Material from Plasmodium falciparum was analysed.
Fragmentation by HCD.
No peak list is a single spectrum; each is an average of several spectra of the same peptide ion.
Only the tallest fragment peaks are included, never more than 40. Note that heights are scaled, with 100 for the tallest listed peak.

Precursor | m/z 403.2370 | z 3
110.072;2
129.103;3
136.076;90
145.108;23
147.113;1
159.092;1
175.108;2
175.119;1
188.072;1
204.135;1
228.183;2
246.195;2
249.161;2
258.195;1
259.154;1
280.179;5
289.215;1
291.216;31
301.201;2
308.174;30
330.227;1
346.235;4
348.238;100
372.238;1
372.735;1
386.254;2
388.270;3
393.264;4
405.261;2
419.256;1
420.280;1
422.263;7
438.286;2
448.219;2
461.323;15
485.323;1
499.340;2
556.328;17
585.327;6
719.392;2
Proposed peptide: [iTRAQ4plex]-YLYYIGK[iTRAQ4plex] (0.98)
Modified residues: an iTRAQ 4-plex tag on the N-terminus and an iTRAQ 4-plex tag on K7; Matched intensity: 83%; Cleavages seen: 4 of 6; Order not shown by the fragments: L2-Y4
What each peak is:
110.072;2 (?)
129.103;3 (?)
136.076;90 (imm. Y)
145.108;23 (cleaved tag)
147.113;1 (?)
159.092;1 (?)
175.108;2 (?)
175.119;1 (?)
188.072;1 (?)
204.135;1 (?)
228.183;2 (?)
246.195;2 (?)
249.161;2 (?)
258.195;1 (?)
259.154;1 (?)
280.179;5 (a1)
289.215;1 (?)
291.216;31 (y1)
301.201;2 (?)
308.174;30 (b1)
330.227;1 (y2-H2O)
346.235;4 (?)
348.238;100 (y2)
372.238;1 (?)
372.735;1 (?)
386.254;2 (?)
388.270;3 (?)
393.264;4 (a2)
405.261;2 (?)
419.256;1 (?)
420.280;1 (?)
422.263;7 (?)
438.286;2 (?)
448.219;2 (?)
461.323;15 (y3)
485.323;1 (?)
499.340;2 (?)
556.328;17 (a3)
585.327;6 (?)
719.392;2 (?)